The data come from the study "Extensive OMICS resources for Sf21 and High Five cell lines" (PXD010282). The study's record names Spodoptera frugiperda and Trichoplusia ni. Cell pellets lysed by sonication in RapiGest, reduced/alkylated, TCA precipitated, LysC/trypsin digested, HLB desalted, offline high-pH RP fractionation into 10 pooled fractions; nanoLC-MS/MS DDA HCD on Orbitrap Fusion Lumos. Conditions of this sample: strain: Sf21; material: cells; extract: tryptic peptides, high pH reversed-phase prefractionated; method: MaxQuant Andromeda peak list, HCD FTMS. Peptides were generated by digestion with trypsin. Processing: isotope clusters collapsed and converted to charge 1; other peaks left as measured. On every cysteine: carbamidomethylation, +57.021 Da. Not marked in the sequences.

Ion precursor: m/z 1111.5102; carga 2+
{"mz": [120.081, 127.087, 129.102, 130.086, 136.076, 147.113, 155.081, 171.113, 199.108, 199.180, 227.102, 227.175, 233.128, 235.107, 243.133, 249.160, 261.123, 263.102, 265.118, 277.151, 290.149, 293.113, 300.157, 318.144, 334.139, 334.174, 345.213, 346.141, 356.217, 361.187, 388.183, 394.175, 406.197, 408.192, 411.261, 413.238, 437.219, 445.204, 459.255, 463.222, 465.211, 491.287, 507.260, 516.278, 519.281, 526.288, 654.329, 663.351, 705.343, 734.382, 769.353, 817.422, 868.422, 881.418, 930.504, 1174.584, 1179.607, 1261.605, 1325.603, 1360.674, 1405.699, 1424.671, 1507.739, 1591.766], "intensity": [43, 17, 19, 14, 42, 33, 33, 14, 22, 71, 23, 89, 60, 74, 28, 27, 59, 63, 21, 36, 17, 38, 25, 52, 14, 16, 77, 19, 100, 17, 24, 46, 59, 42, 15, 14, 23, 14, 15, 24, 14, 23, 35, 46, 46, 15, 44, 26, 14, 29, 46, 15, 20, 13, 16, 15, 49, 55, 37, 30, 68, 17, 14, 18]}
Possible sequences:
- DFAGPYFVSEDLM[Oxidation]AFGNPTK (prob. 0.99)
Bond coverage: 11 of 19
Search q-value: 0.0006
Neutral mass: 2221.006 Da
Peak annotations: 345.213 y3, 235.107 a2, 263.102 b2, 1261.605 y12-CH4SO, 318.144 int. GPY, 516.278 y5, 120.081 immonium F, 136.076 immonium Y, 408.192 int. PYF, 1325.603 y12, 507.260 int. PYFV, 147.113 y1, 1360.674 y13-CH4SO, 734.382 y7, 663.351 y6, 129.102 y1-H2O, 1424.671 y13, 930.504 y9-CH4SO, 334.174 int. FVS, 817.422 y8-CH4SO, 459.255 y4, 1507.739 y14-CH4SO, 465.211 int. GPYF, 334.139 b3, 130.086 y1-NH3, 881.418 y8